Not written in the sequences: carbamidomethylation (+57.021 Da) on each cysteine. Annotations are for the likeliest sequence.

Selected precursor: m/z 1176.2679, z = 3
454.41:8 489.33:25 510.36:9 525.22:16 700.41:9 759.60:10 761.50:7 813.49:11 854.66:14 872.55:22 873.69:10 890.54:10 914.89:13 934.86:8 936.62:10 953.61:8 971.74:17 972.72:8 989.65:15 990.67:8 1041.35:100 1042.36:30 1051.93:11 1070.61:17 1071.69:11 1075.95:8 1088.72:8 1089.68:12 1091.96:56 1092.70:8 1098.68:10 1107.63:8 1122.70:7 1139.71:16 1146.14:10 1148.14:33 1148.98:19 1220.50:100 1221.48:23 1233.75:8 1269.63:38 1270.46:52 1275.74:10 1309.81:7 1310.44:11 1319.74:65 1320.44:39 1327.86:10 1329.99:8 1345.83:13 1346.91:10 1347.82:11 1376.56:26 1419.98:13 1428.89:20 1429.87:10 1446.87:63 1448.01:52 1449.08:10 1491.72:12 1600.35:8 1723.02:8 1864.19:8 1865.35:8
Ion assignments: y4 = 489.33, y18²⁺ = 1041.35, y19²⁺ +T = 1091.96, y20²⁺ +L = 1148.14, y22²⁺ +SG = 1220.50, y23²⁺ +V = 1269.63, y28²⁺ = 1491.72, b9 = 890.54, b10 +V = 989.65, b11 +V = 1088.72, b14 +SGL = 1345.83, b15 +T = 1446.87, y24-H2O²⁺ = 1310.44, b9-H2O = 872.55, b11-H2O = 1070.61, b15-H2O = 1428.89, y15²⁺ or b19²⁺ = 914.89, b26²⁺ or b14-H2O = 1327.86, b10+i = 990.67, b11-H2O+i = 1071.69, b14+i = 1346.91, b15-H2O+i = 1429.87
What it could be:
1. EVTSESGSIVVSGLTPGVEYVYTISVLRDGQER (0.90)
Mods: none
Molecular formula: C153H248N40O55
Precursor error: -0.6 ppm
Share of listed intensity explained: 49%
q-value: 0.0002
Order not shown by the fragments: E1-E5, S6-I9, S12-G13, P16-D29, G30-R33

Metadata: The sample analysed here came from Ovis aries. The study examines how chronic oral bisphenol S exposure (0 or 50 µg/kg/day) affects the granulosa cell proteome of ewes on restricted or well-fed diets, in a 2x2 design with 4 pooled biological replicates per group. Sample conditions: strain: Ile-de-France; material: granulosa cells from preovulatory follicles; fraction: gel band 1. Digestion protease: trypsin. Analysis was carried out on LTQ Orbitrap Velos. MS2 resolution: low (0.5 m/z tolerance).